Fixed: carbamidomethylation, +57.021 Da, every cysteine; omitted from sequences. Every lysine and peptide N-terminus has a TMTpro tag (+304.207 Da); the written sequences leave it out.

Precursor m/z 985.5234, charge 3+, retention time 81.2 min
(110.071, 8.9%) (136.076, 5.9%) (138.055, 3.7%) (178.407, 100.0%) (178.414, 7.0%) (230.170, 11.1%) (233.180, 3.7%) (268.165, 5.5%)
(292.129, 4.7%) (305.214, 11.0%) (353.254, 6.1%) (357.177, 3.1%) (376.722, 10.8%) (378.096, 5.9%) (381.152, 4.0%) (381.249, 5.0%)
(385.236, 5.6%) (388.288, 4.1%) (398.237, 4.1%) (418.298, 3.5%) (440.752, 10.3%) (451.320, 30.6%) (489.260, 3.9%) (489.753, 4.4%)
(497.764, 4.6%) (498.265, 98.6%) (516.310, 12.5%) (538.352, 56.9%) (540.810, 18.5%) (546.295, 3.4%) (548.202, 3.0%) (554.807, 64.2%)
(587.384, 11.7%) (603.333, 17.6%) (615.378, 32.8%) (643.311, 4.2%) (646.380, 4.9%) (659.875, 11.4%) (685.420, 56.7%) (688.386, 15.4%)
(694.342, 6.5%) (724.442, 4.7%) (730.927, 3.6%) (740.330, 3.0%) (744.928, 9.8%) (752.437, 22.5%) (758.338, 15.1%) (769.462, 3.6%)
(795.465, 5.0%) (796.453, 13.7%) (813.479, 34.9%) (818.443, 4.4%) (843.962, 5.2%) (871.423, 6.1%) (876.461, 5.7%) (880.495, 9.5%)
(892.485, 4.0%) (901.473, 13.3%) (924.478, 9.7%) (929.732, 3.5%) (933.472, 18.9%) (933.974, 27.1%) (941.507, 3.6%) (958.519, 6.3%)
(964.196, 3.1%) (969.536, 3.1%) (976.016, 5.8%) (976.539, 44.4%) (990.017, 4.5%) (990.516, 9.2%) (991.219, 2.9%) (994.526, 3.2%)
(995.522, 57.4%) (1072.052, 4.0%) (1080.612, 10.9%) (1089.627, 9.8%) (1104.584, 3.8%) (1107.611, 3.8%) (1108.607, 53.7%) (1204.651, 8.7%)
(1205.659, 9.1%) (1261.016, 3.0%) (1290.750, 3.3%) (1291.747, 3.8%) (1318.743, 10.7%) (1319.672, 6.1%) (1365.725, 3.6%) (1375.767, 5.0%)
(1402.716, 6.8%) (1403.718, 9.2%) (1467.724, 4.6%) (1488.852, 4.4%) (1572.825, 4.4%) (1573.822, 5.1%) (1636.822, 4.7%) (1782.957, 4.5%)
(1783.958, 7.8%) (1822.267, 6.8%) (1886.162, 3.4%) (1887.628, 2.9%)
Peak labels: 451.320 is y1 +K; 538.352 is y2 +S; 685.420 is y3 +F; 813.479 is y4 +Q; 976.539 is y5 +Y; 1089.627 is y6 +I; 1204.651 is y7 +D; 1319.672 is y8 +D; 1636.822 is y11 +GLM(ox); 516.310 is b3 +PGG; 615.378 is b4 +V; 752.437 is b5 +H; 376.722 is b5(2+); 880.495 is b6 +Q; 440.752 is b6(2+); 995.522 is b7 +D; 498.265 is b7(2+); 1108.607 is b8 +L; 554.807 is b8(2+); 1205.659 is b9 +P; 603.333 is b9(2+); 1318.743 is b10 +L; 659.875 is b10(2+); 1375.767 is b11 +G; 688.386 is b11(2+); 1488.852 is b12 +L; 744.928 is b12(2+); 818.443 is b13(2+) +M(ox); 933.472 is b15(2+) +DD; 990.017 is b16(2+) +I; 795.465 is y4-18; 796.453 is y4-17; 398.237 is y4-18(2+); 1402.716 is y9-64; 1572.825 is y11-64; 1782.957 is y13-64; 489.260 is b7-18(2+); 489.753 is b7-17(2+); 546.295 is b8-17(2+); 587.384 is a4; 724.442 is a5; 1080.612 is a8; 1290.750 is a10; 964.196 is parent-64(3+); 268.165 is internal PLG; 292.129 is internal YQ; 357.177 is internal QDL; 378.096 is internal M(ox)DD; 381.152 is internal HQD; 381.249 is internal LPLG; 643.311 is internal PLGLM(ox)D; 110.071 is immonium H; 136.076 is immonium Y; 305.214 is cleaved tag; 933.974 is b15(2+)+i; 990.516 is b16(2+)+i; 1291.747 is a10+i; 1403.718 is y9-64+i; 1573.822 is y11-64+i; 1783.958 is y13-64+i
Rank 1: PGGVHQDLPLGLM(ox)DDIYQFSK
Est. probability: 99%
Mods: oxidation on M13 | Formula: C121[13C]14H210N28[15N]4O39S | Matched intensity: 75% | Backbone bonds with an ion: 18 of 20 | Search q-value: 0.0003 | Source protein: NADH dehydrogenase [ubiquinone] iron-sulfur protein 2, mitochondrial (NDUFS2, O75306) | Location: 229-249

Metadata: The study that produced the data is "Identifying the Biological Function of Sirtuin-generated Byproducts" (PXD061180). Organism of origin: Homo sapiens. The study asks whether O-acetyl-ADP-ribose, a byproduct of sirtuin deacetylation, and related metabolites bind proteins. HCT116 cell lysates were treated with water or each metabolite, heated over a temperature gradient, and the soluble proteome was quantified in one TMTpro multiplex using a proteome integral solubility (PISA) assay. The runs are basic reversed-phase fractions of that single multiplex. Experimental condition: strain: HCT116; material: cell lysate; extract: soluble fraction after 48-58 °C heat gradient; multiplexed treatments: water control, O-acetyl-ADP-ribose, ADP-ribose, nicotinamide, NAD, AMP (1 mM each). The peptides result from digestion with trypsin. MS/MS on Orbitrap Fusion Lumos, fragmentation by HCD.